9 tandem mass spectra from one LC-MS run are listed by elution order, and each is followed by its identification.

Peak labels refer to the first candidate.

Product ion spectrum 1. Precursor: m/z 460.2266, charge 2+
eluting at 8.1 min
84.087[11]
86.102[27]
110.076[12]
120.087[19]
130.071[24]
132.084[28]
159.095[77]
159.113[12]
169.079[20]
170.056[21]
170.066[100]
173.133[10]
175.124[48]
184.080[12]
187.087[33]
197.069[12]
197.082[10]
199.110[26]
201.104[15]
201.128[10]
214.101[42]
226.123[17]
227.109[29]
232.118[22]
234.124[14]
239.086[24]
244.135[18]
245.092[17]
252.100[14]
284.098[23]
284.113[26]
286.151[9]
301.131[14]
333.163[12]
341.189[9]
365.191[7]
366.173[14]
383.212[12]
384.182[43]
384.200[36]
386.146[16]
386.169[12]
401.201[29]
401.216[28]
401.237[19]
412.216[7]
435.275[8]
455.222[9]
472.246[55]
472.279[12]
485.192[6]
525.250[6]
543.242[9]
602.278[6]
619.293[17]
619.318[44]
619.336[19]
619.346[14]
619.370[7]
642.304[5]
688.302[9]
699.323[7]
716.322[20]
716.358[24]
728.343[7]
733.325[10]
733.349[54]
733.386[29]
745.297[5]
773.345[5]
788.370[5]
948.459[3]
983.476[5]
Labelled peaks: 175.124 (y1) | 401.216 (y3) | 472.246 (y4) | 619.318 (y5) | 733.349 (y6) | 301.131 (b2) | 286.151 (y2-18) | 383.212 (y3-18) | 384.182 (y3-17) | 455.222 (y4-17) | 602.278 (y5-17) | 716.322 (y6-17) | 284.098 (b2-17) | 159.095 (a1)
Candidate: WNFAPER
Match probability: 0.99
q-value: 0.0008
Residues whose order the peaks leave open: P5-E6

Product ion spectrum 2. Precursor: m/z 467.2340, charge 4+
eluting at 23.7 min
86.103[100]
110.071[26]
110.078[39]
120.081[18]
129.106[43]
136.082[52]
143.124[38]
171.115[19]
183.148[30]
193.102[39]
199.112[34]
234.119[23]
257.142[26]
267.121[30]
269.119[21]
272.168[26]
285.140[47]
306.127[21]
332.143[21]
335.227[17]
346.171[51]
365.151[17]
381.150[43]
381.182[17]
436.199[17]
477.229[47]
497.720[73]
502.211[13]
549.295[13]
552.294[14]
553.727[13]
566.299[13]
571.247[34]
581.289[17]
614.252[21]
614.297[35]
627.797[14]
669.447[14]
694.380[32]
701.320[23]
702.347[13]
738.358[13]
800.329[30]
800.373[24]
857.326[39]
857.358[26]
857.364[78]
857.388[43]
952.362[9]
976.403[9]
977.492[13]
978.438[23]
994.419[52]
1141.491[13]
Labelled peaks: 346.171 (y3) | 477.229 (y4) | 614.297 (y5) | 800.329 (y7) | 857.364 (y8) | 994.419 (y9) | 497.720 (y9(2+)) | 332.143 (y9(3+)) | 1141.491 (y10) | 571.247 (y10(2+)) | 381.182 (y10(3+)) | 627.797 (y11(2+)) | 976.403 (y9-18) | 381.150 (internal HGGE) | 552.294 (internal PLFHG) | 110.071 (H immonium) | 120.081 (F immonium)
Candidate: SGVGLTPLFHGGEHMNGR
Match probability: 0.90
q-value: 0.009
Protein's organism: Helicobacter pylori
Residues whose order the peaks leave open: S1-P7, G12-E13, N16-R18

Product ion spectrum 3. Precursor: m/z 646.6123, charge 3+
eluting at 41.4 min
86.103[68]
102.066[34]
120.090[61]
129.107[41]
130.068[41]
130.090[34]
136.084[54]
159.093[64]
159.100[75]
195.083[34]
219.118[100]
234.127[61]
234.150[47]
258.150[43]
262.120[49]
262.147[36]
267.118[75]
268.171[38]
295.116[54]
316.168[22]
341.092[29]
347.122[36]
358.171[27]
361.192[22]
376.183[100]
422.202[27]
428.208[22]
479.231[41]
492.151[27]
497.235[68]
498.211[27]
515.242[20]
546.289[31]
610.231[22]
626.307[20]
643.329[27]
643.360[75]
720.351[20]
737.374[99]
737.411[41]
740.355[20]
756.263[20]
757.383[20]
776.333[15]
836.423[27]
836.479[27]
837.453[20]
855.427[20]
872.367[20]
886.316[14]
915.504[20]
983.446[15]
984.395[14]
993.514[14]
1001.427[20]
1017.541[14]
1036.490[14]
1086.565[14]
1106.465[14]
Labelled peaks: 262.147 (y2) | 376.183 (y3) | 546.289 (y5) | 643.329 (y6) | 757.383 (y7) | 1001.427 (y9) | 295.116 (b2) | 130.090 (y1-17) | 358.171 (y3-18) | 626.307 (y6-17) | 740.355 (y7-17) | 428.208 (y8-17(2+)) | 983.446 (y9-18) | 984.395 (y9-17) | 267.118 (a2) | 268.171 (internal PGI) | 497.235 (internal PGIND) | 159.093 (W immonium)
Candidate: YMVENNWEDNPGINDK
Match probability: 0.90
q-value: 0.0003
Residues whose order the peaks leave open: Y1-M2, V3-W7, E8-D9, G12-I13, D15-K16

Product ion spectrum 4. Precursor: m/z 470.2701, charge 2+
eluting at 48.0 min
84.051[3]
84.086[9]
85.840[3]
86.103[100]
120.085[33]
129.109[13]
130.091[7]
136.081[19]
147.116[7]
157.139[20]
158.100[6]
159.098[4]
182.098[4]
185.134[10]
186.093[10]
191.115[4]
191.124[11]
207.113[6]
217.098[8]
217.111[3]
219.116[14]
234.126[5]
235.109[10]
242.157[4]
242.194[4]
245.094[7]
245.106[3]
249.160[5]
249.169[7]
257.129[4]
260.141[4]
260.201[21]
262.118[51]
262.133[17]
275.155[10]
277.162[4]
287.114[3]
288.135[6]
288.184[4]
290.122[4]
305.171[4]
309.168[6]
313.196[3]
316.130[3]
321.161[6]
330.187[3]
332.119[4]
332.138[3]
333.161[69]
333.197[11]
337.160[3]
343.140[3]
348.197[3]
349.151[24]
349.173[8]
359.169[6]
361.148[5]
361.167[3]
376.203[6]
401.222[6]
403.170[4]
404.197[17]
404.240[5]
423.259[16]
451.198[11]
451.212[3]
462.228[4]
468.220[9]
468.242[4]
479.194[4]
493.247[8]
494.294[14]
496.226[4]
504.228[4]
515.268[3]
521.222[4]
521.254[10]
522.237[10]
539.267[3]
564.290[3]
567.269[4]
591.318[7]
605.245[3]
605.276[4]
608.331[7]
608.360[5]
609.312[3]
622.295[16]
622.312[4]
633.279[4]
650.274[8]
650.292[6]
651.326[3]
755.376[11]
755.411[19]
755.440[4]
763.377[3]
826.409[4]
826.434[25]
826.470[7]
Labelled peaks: 147.116 (y1) | 260.201 (y2) | 423.259 (y3) | 494.294 (y4) | 608.331 (y5) | 755.411 (y6) | 826.434 (y7) | 185.134 (b2) | 130.091 (y1-17) | 591.318 (y5-17) | 157.139 (a2)
Candidate: IAFNAYLK
Match probability: 0.99
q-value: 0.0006
Residues whose order the peaks leave open: none

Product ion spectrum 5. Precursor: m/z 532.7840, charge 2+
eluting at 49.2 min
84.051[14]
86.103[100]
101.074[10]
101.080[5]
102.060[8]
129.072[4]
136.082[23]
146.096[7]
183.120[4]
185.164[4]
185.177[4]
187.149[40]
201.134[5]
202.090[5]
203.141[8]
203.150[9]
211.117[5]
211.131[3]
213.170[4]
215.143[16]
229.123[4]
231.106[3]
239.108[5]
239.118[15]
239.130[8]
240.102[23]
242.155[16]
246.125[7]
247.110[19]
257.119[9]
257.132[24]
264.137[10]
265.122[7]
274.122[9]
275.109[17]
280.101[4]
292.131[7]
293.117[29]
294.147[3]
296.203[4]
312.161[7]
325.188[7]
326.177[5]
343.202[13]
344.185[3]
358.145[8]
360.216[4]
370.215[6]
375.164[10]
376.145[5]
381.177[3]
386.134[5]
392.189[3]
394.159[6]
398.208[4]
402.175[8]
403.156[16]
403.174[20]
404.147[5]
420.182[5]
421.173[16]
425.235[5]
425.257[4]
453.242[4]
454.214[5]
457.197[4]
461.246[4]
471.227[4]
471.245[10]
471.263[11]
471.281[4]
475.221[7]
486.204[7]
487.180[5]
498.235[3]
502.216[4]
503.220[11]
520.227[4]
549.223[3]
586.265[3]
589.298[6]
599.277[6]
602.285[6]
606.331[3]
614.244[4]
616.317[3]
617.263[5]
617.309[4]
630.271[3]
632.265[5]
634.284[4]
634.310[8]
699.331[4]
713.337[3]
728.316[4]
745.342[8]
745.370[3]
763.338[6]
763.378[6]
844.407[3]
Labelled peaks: 203.141 (y2) | 215.143 (b2) | 343.202 (b3) | 471.263 (b4) | 634.310 (b5) | 763.378 (b6) | 325.188 (b3-18) | 326.177 (b3-17) | 453.242 (b4-18) | 616.317 (b5-18) | 617.309 (b5-17) | 745.342 (b6-18) | 844.407 (b7-18) | 187.149 (a2) | 606.331 (a5) | 101.074 (Q immonium)
Candidate: TLQQYEVIA
Match probability: 0.99
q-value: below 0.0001
Protein's organism: Helicobacter pylori
Residues whose order the peaks leave open: T1-L2, I8-A9

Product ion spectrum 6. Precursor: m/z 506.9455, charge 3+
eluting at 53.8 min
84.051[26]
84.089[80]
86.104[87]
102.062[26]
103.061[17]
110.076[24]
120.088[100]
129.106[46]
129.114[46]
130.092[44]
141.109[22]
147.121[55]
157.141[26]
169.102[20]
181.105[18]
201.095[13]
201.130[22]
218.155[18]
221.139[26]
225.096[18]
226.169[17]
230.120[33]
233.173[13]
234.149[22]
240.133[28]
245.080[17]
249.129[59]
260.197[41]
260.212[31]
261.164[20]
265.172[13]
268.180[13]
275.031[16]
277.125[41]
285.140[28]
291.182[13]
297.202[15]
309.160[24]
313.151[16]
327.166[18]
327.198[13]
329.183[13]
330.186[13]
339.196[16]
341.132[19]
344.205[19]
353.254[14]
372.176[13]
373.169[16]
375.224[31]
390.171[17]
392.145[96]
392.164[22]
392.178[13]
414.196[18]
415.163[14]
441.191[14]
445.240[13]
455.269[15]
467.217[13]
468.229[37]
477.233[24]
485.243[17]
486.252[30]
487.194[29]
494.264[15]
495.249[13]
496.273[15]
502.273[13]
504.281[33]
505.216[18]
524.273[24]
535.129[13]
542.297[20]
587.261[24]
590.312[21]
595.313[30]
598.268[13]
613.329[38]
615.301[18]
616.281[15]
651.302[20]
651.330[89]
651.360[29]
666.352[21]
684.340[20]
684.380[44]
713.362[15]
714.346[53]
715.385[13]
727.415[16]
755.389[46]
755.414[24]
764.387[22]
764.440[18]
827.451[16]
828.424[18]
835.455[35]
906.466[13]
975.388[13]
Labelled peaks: 260.197 (y2) | 375.224 (y3) | 504.281 (y4) | 651.330 (y5) | 764.440 (y6) | 835.455 (y7) | 906.466 (y8) | 327.198 (b3) | 455.269 (b4) | 542.297 (b5) | 613.329 (b6) | 684.380 (b7) | 755.414 (b8) | 486.252 (y4-18) | 445.240 (y8-17(2+)) | 524.273 (b5-18) | 595.313 (b6-18) | 666.352 (b7-18) | 727.415 (a8) | 309.160 (internal PTQ-18) | 327.166 (internal PTQ) | 392.145 (internal FED) | 414.196 (internal PTQS) | 485.243 (internal PTQSA)
Candidate: KPTQSAAAIFEDIK
Match probability: 0.99
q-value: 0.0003
Protein's organism: Helicobacter pylori
Residues whose order the peaks leave open: K1-T3, I13-K14

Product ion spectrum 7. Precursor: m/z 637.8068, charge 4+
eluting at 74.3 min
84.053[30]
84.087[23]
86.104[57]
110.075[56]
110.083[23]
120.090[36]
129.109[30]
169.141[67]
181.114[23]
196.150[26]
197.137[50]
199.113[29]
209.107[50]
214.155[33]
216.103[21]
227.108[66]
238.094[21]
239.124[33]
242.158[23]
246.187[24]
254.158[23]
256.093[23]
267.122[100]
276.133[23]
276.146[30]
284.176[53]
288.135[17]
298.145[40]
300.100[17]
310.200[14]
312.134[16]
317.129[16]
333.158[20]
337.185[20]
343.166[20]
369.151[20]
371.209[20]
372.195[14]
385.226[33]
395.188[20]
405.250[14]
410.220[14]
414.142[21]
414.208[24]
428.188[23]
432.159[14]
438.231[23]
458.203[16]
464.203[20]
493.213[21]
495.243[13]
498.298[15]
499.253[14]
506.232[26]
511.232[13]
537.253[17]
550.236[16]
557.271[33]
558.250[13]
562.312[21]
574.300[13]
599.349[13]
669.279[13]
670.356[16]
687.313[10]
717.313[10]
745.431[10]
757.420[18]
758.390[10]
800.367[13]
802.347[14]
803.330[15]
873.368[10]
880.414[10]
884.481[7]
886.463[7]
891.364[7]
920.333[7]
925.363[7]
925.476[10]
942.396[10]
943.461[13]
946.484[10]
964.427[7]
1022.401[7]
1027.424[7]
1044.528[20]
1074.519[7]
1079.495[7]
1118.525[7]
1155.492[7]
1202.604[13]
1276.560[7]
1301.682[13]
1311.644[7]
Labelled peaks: 284.176 (y2) | 385.226 (y3) | 498.298 (y4) | 599.349 (y5) | 757.420 (y7) | 886.463 (y8) | 943.461 (y9) | 1044.528 (y10) | 1202.604 (y12) | 1301.682 (y13) | 242.158 (b2) | 574.300 (b5) | 925.476 (y9-18) | 371.209 (b3-18) | 372.195 (b3-17) | 499.253 (b4-18) | 557.271 (b5-17) | 687.313 (b6-18) | 802.347 (b7-18) | 803.330 (b7-17) | 873.368 (b8-18) | 214.155 (a2) | 317.129 (internal QGM) | 333.158 (internal FQG) | 432.159 (internal QGMD) | 464.203 (internal FQGM)
Candidate: QIFQGMDAC(cam)VPVGTTGESATLTHK
Match probability: 0.99
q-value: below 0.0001
Protein's organism: Helicobacter pylori
Residues whose order the peaks leave open: Q1-I2, F3-G5, M6-P11, G13-T14, S18-A19, H23-K24

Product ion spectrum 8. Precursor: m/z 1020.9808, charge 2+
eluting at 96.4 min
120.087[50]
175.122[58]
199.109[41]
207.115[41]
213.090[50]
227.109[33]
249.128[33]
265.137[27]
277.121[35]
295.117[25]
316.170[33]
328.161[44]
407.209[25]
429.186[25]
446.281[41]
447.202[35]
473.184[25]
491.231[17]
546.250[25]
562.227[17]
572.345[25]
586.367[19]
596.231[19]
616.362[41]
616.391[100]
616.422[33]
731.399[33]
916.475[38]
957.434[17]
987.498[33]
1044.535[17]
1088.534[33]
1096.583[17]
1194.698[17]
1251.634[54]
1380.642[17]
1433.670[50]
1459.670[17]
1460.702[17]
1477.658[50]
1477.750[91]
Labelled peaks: 175.122 (y1) | 446.281 (y4) | 616.391 (y6) | 731.399 (y7) | 916.475 (y9) | 987.498 (y10) | 1088.534 (y11) | 1251.634 (y12) | 1380.642 (y13) | 1477.750 (y14) | 1459.670 (y14-18) | 1460.702 (y14-17) | 316.170 (b3-18) | 546.250 (b5-18) | 199.109 (internal TP) | 277.121 (internal FE)
Candidate: VSFETPEYTANADGIGTLR
Match probability: 0.99
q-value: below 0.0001
Residues whose order the peaks leave open: V1-T5, N11-A12, G14-I15, G16-L18

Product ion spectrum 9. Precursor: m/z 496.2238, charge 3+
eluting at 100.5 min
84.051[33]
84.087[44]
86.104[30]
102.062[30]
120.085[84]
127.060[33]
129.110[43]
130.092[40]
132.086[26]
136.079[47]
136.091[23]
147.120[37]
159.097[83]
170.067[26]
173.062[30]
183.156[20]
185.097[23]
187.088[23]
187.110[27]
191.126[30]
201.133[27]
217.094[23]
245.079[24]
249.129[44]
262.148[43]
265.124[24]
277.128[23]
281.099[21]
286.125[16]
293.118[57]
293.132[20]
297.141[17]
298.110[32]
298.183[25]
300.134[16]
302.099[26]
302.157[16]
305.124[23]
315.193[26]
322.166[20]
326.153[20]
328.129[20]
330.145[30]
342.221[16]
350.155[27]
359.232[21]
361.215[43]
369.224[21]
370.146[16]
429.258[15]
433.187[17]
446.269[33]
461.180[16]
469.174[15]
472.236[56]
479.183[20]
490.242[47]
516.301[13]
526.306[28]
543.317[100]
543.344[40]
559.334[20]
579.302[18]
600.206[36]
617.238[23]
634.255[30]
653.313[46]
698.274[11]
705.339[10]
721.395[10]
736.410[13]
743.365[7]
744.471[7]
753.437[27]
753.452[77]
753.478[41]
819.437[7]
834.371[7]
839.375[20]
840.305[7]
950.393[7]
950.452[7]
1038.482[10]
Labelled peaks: 262.148 (y2) | 361.215 (y3) | 490.242 (y4) | 653.313 (y5) | 839.375 (y6) | 1038.482 (y8) | 173.062 (b2) | 302.099 (b3) | 834.371 (b7) | 472.236 (y4-18) | 950.452 (y7-17)
Candidate: GDEFAQWYEVDK
Match probability: 0.90
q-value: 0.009
Residues whose order the peaks leave open: G1-D2, A5-Q6, D11-K12

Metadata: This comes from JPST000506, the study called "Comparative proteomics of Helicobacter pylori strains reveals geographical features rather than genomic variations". The sample: organism: Helicobacter pylori. Digestion of the proteins employed trypsin.